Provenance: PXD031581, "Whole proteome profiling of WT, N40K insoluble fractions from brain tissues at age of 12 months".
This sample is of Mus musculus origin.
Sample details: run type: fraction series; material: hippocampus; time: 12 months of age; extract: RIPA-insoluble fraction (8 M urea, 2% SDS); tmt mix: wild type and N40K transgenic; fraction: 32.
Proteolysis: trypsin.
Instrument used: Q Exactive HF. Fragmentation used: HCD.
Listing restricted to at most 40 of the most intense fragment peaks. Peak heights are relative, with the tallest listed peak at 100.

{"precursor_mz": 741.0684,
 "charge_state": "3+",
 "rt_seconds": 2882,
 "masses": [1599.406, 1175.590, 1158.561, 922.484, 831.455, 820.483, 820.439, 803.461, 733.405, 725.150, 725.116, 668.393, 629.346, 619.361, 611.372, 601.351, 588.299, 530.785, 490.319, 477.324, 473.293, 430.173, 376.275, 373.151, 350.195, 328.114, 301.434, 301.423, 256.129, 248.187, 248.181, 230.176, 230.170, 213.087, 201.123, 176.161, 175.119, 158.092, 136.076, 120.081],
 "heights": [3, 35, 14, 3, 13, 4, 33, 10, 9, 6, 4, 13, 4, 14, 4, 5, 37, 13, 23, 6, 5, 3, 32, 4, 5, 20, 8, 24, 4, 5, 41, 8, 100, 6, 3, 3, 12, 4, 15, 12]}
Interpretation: (+229.16)-ERIGYPDDIISNENK(+229.16) (high, 98%)
Monoisotopic mass: 2220.1792 Da; Share of listed intensity explained: 69%; Backbone bonds with an ion: 7 of 14; From protein: Neprilysin (Mme, Q61391); Residues: 478-492
Peak annotations: whole tag (230.170); b8(2+) (588.299); b8 (1175.590); y5 (820.439); y1 (376.275); y2 (490.319); PDD internal (328.114); immonium Y (136.076); y3 (619.361); b8-17 (1158.561); b4-17 (668.393); b5-17 (831.455); b7(2+) (530.785); y4 (733.405); PD internal (213.087); y2-17 (473.293); y3-18 (601.351); b3-17 (611.372); IS internal (201.123)